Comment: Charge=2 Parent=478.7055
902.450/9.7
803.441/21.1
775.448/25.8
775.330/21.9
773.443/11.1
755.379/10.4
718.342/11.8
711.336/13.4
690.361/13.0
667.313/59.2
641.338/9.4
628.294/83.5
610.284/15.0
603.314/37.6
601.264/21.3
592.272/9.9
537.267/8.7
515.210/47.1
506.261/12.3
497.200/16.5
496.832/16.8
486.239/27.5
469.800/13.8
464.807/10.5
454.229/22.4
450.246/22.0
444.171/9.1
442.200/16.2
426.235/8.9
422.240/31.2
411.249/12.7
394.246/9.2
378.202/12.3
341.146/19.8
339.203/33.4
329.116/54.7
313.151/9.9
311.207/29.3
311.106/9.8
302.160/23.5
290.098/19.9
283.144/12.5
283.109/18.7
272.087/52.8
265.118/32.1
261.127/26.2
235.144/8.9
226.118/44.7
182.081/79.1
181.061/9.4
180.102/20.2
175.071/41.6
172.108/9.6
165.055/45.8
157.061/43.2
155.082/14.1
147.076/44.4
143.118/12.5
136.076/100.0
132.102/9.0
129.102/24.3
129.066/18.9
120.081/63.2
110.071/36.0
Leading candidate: SSDPGALM(ox)Y (confidence 99%)
Modified residues: oxidation on M8
Chemical formula: C40H61N9O16S
Calculated mass: 955.3957 Da
Precursor error: +0.8 ppm
Bonds covered: 6 of 8
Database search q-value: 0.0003
Source protein: Neutrophil collagenase (MMP8, P22894)
Species: Homo sapiens
Observed mass: 955.396 Da
Explained peaks: Y immonium = 136.076 | b7 = 628.294 | y1 = 182.081 | y6 = 667.313 | y2 = 329.116 | b3-H2O = 272.087 | b6 = 515.210 | int PGA = 226.118 | a2 = 147.076 | b2-H2O = 157.061 | b2 = 175.071 | y6-CH4SO = 603.314 | int PGAL = 339.203 | y2-CH4SO = 265.118 | int PGALM(ox) = 486.239 | int LM(ox) = 261.127 | b8 = 775.330 | b3 = 290.098 | int DPGA = 341.146 | int GA = 129.066 | b6-H2O = 497.200 | y3 = 442.200 | b7-H2O = 610.284 | int PG = 155.082 | y3-CH4SO = 378.202 | y5-CH4SO = 506.261 | y7-CH4SO = 718.342 | y2-H2O = 311.106 | b5 = 444.171

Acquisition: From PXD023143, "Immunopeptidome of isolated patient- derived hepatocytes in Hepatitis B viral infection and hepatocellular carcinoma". Organism: Homo sapiens. Recorded for this sample: extract: HLA-I bound peptides (immunoprecipitation). Which protease was used? None; the peptides were measured undigested. Instrument: Orbitrap Fusion Lumos, HCD.